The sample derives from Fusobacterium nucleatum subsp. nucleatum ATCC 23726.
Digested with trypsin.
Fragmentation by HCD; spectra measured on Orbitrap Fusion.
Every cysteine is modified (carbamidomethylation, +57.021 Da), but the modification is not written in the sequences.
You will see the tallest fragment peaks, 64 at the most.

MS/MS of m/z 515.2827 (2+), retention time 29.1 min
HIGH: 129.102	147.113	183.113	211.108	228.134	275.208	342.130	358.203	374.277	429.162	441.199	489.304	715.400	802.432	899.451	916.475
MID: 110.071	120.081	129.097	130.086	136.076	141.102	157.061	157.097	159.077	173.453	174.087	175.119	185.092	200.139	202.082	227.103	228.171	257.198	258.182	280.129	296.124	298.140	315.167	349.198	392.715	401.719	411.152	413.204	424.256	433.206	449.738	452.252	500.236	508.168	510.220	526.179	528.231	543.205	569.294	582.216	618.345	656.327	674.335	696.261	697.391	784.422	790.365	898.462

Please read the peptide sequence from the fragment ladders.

The uncharged mass of the precursor at m/z 515.2827 (2+) is 1028.551 Da.

With water plus a proton (19.018) as the starting point, the y ladder from the C-terminus reads:
y1 147.113: +128.095 = K
y2 275.208: +128.095 = K
y3 374.277: +99.069 = V
y4 489.304: +115.027 = D
y5 618.345: +129.041 = E
y6 715.400: +97.055 = P
y7 802.432: +87.032 = S
y8 916.475: +114.043 = N
Last y -> MH+ (whole peptide): 113.08 = L/I

b series, N-terminal residue first, counted from a proton (1.007):
b2 228.134: +227.127 = a gap (could be A + R, or L/I + N, or Q + V, in either order)
b3 315.167: +87.033 = S

Result: INSPEDVKK, 1028.550 Da (calculated). Caveat: nothing in these steps tells L from I.

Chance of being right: 0.99
Ion assignments:
y6+ 715.400
y1-H2O+ 129.102
y7+ 802.432
b2+ 228.134
y8+ 916.475
internal-PED 342.130
y2+ 275.208
internal-SPED 429.162
y1+ 147.113
b2-NH3+ 211.108
y3+ 374.277
internal-PEDV 441.199
y6++ 358.203
y8-NH3+ 899.451
y4+ 489.304
internal-NS 202.082
y1-NH3+ 130.086
a2+ 200.139
b3+ 315.167
internal-PEDVK 569.294
y5+ 618.345
internal-VK 228.171
internal-PE 227.103
y2-H2O+ 257.198
y7++ 401.719
internal-NS-CO 174.087
y7-H2O+ 784.422
y6-H2O+ 697.391
b3-NH3+ 298.140
y8-H2O+ 898.462
internal-SP-CO 157.097
internal-SP 185.092
y7-H2O++ 392.715
y8-H2O++ 449.738
y6-H2O++ 349.198
y2-NH3+ 258.182